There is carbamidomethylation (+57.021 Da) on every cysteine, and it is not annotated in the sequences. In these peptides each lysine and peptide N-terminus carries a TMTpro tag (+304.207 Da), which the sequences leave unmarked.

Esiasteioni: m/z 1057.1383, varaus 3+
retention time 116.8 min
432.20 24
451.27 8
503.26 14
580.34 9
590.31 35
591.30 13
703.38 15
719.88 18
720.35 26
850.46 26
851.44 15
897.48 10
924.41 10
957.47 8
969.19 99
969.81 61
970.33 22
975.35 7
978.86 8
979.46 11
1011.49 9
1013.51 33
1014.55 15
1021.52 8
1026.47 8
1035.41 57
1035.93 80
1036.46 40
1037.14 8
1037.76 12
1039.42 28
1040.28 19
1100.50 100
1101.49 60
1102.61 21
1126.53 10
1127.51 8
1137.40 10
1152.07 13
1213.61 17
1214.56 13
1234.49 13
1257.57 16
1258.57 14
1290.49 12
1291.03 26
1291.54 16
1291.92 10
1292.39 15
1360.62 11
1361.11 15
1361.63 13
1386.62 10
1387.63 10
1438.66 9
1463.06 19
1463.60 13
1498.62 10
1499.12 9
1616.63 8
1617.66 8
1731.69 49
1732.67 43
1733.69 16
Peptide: TQTDFNDMEDDDPQISYM[+15.9949]ISAWAR 0.99
Modified residues: oxidation on M18
Chemical formula: C129[13C]7H202N32[15N]2O49S2
Precursor error: -1.5 ppm
Explained intensity: 62%
Backbone bonds with an ion: 17 of 23
Protein match: Importin-5 (IPO5, O00410)
Protein positions: 587-610
Protein's organism: Homo sapiens
Residues whose order the peaks leave open: T1-F5, P13-Q14
Annotation: 432.20 y3, 503.26 y4, 590.31 y5, 591.30 y5 13C, 703.38 y6, 720.35 y12(2+), 850.46 y7, 851.44 y7 13C, 897.48 b5, 969.81 b14-H2O(2+), 978.86 b14(2+), 1011.49 b6, 1013.51 y8, 1014.55 y8 13C, 1026.47 b15-H2O(2+), 1035.93 b15(2+), 1100.50 y9, 1101.49 y9 13C, 1126.53 b7, 1127.51 b7 13C, 1137.40 y19(2+), 1213.61 y10, 1214.56 y10 13C, 1234.49 b18(2+), 1257.57 b8, 1258.57 b8 13C, 1291.03 b19(2+), 1360.62 b21-H2O(2+), 1386.62 b9, 1387.63 b9 13C, 1438.66 y12, 1463.06 b22(2+), 1498.62 b23(2+), 1616.63 b11, 1617.66 b11 13C, 1731.69 b12, 1732.67 b12 13C

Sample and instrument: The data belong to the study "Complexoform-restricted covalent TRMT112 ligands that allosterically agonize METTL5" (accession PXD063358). Species sampled: Homo sapiens. The sample: strain: Ramos; material: cells; extract: streptavidin enrichment of probe-labelled proteins (protein-directed ABPP); method: TMT multiplex, MS3, Orbitrap; multiplexed conditions: DMSO or competitors FWG-1A, FWG-1B, FWG-2A, FWG-2B (50 µM, 3 h) followed by alkyne probes FWG-3A, FWG-3B, FWG-4A, FWG-4B (10 µM, 1 h); fraction: 05. Digestion: trypsin. MS/MS fragmentation: CID. Low-resolution MS/MS; allow 0.5 m/z on fragment masses.